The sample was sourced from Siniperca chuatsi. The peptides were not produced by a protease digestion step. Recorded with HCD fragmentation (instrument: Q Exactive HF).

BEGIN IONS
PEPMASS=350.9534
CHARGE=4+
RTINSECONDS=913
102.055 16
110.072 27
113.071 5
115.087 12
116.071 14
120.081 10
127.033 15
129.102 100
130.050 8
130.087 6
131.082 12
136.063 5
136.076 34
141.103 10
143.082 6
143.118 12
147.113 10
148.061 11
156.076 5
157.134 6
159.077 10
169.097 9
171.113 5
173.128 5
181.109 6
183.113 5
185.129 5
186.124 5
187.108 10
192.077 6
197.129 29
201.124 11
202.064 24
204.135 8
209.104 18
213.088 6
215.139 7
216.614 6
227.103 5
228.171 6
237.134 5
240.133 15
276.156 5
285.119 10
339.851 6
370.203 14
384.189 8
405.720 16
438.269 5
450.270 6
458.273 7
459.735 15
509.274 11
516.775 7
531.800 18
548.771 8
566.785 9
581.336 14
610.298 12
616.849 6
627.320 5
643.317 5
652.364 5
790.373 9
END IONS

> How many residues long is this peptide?
Residue count: 12.

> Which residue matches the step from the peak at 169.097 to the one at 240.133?
Gap: 71.036 | Match: alanine (A) | Residue mass: 71.037

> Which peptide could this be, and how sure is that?
  PAAVYLRKPEKE (confidence 99%)

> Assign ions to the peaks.
102.055 (imm. E), 130.050 (y1-H2O+), 136.076 (imm. Y), 141.103 (a2+), 148.061 (y1+), 169.097 (b2+), 240.133 (b3+), 276.156 (y2+), 450.270 (b8++), 531.800 (y8++), 581.336 (y9++), 616.849 (y10++), 652.364 (y11++)

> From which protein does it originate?
Fast skeletal muscle myosin heavy chain isoform 2 (G0YU49), residues 12 to 23 (shared; other genes: 4).

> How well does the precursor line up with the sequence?
theoretical_mz=350.9529; error=+1.5 ppm.